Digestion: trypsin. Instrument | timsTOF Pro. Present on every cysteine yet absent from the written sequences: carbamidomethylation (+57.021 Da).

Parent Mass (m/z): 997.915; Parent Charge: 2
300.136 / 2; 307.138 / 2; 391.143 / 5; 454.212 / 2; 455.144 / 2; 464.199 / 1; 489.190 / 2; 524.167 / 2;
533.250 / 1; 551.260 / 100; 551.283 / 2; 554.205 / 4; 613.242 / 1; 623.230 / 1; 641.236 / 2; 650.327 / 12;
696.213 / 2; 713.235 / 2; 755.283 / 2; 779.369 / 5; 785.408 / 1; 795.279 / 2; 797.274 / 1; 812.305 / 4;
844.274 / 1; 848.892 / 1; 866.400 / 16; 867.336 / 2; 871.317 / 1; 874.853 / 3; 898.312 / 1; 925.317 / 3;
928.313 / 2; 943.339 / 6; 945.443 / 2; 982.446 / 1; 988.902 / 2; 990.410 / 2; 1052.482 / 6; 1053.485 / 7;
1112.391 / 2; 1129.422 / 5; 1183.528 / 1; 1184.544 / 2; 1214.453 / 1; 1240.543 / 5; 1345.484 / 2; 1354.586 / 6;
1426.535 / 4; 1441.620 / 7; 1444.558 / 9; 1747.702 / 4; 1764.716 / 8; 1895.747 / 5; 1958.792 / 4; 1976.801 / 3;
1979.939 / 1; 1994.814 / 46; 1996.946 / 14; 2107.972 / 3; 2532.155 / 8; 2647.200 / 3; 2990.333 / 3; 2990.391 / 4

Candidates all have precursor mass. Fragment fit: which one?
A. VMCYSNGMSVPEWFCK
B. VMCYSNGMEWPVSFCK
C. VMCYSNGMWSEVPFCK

Final answer: C, VMCYSNGMWSEVPFCK. Match counts for b and y ions: 16 for A, 15 for B and 22 for C.

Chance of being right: 99%
Identified fragments:
307.138 y2
391.143 b3
454.212 y3
489.190 int. NGMW
533.250 y4-H2O
551.260 y4
554.205 b4
613.242 a5
623.230 b5-H2O
641.236 b5
650.327 y5
755.283 b6
779.369 y6
795.279 b7-NH3
812.305 b7
866.400 y7
925.317 b8-H2O
943.339 b8
988.902 precursor-H2O^2
1052.482 y8
1053.485 y8+i
1112.391 b9-NH3
1129.422 b9
1183.528 y9
1240.543 y10
1345.484 b11
1354.586 y11
1426.535 b12-H2O
1441.620 y12
1444.558 b12
1747.702 y14-NH3
1764.716 y14
1895.747 y15
1994.814 precursor